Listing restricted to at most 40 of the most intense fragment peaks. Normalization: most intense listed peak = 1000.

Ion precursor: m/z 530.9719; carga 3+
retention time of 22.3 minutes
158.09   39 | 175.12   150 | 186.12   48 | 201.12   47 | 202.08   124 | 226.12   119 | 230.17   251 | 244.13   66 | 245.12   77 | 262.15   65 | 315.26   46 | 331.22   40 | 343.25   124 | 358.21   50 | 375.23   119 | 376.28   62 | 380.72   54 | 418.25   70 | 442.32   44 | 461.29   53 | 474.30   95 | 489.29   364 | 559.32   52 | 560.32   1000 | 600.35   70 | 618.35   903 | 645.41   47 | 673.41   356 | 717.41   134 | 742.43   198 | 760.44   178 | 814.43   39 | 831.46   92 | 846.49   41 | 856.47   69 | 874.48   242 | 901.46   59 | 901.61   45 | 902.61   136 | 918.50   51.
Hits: {"[TMT6plex]-TSAALSNVGSVISR": "near certain, 99%"}
Formula: C64[13C]4H120N19[15N]O23 | Monoisotopic mass: 1589.8940 Da | Intensity explained: 86% | Bonds covered: 12 of 13 | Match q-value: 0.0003
Identified fragments: 158.09 (y1-NH3) | 175.12 (y1) | 201.12 (int. LS) | 202.08 (int. SN) | 226.12 (int. VGS-H2O) | 230.17 (tag ion) | 244.13 (int. VGS) | 245.12 (y2-NH3) | 262.15 (y2) | 331.22 (b1) | 358.21 (y3-NH3) | 375.23 (y3) | 418.25 (b2) | 461.29 (a3) | 474.30 (y4) | 489.29 (b3) | 560.32 (b4) | 600.35 (y6-H2O) | 618.35 (y6) | 645.41 (a5) | 673.41 (b5) | 742.43 (b6-H2O) | 760.44 (b6) | 814.43 (y8-NH3) | 831.46 (y8) | 846.49 (a7) | 856.47 (b7-H2O) | 874.48 (b7) | 918.50 (y9)

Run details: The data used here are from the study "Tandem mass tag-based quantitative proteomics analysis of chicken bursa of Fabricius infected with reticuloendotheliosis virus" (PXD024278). The origin of the sample is Gallus gallus. Recorded for this sample: strain: specific-pathogen-free chicken; material: bursa of Fabricius; fraction: 5. Enzyme used for proteolysis: trypsin. Fragment spectra were generated by HCD and measured on Q Exactive Plus.